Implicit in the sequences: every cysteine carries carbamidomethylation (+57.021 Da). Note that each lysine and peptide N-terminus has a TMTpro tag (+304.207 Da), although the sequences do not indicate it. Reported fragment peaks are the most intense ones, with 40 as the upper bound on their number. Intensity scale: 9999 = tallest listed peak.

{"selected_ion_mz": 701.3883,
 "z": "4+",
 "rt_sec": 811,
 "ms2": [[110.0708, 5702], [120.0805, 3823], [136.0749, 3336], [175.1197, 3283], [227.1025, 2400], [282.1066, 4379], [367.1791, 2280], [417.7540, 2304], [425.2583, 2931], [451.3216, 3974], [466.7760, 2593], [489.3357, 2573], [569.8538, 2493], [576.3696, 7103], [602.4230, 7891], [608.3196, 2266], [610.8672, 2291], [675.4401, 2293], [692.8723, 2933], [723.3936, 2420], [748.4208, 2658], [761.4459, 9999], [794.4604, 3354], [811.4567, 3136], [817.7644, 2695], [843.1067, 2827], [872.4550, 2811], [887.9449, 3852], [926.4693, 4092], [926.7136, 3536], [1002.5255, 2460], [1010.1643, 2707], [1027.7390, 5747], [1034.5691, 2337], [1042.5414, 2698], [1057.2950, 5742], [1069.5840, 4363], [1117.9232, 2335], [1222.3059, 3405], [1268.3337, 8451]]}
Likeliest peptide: SIAVLELICDVHNPGQDLVIHR
Probability: 90%
Monoisotopic mass: 2801.5183 Da
Error: +2.1 ppm
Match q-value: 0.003
Order not fixed by the main ion series: S1-A3, L5-D10, V11-N13, P14-V19, I20-H21
Marked peaks:
  110.0708 Imm-H
  175.1197 y1
  425.2583 y3
  576.3696 b3
  675.4401 b4
  692.8723 y12++
  1034.5691 y9

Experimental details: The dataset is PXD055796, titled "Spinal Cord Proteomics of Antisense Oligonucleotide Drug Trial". The biological source of the sample is Homo sapiens. Recorded for this sample: run type: fraction series; material: spinal cord tissue; extract: high-pH reversed-phase peptide fraction; fraction: 05. Enzymatic digestion was performed using trypsin. These are HCD spectra acquired on Orbitrap Astral.